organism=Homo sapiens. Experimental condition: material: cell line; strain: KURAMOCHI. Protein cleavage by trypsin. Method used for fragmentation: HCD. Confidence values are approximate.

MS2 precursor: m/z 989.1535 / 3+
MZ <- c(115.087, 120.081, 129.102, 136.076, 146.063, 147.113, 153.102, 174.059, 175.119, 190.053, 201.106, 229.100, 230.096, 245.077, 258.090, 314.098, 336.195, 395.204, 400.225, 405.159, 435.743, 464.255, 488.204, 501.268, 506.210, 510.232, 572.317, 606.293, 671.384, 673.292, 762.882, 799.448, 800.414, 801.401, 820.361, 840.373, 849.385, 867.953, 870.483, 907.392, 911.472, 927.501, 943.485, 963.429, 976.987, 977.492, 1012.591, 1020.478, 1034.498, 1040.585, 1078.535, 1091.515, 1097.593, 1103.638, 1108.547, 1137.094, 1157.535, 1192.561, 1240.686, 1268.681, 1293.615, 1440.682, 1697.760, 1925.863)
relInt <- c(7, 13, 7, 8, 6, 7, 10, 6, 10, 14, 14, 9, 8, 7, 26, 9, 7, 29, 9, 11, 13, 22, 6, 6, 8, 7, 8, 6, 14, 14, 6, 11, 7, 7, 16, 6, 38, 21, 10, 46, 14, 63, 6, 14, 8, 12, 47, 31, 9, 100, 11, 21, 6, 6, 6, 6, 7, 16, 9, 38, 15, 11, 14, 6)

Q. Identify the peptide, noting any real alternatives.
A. RAVSTGVQAGIPMPC[Carbamidomethyl]FTTALSFYDGYR
ID confidence: firm

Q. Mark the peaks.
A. immonium F 120.081, immonium Y 136.076, y1 175.119, internal PM-28 201.106, internal PM 229.100, internal PC[Carbamidomethyl]-28 230.096, internal PC[Carbamidomethyl] 258.090, b7^2 336.195, y3 395.204, b8^2 400.225, internal PC[Carbamidomethyl]F 405.159, b9^2 435.743, b10^2 464.255, internal PC[Carbamidomethyl]FT 506.210, y4 510.232, b6 572.317, b7 671.384, y5 673.292, b8 799.448, y6 820.361, y14-18^2 840.373, y14^2 849.385, b9 870.483, y7 907.392, b10 927.501, y16^2 963.429, a11 1012.591, y8 1020.478, b11 1040.585, y9 1091.515, y10 1192.561, a13 1240.686, b13 1268.681, y11 1293.615, y12 1440.682, y14 1697.760, y16 1925.863

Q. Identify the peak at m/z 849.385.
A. mz=849.385; ion=y14^2; description=the last 14 residues (PCFTTALSFYDGYR), charge 2+

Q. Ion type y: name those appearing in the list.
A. y1, y3, y4, y5, y6, y7, y8, y9, y10, y11, y12, y14 and y16.

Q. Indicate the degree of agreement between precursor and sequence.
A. +4.2 ppm, based on a calculated m/z of 989.1494.

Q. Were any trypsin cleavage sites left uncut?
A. Missed after R1; count 1.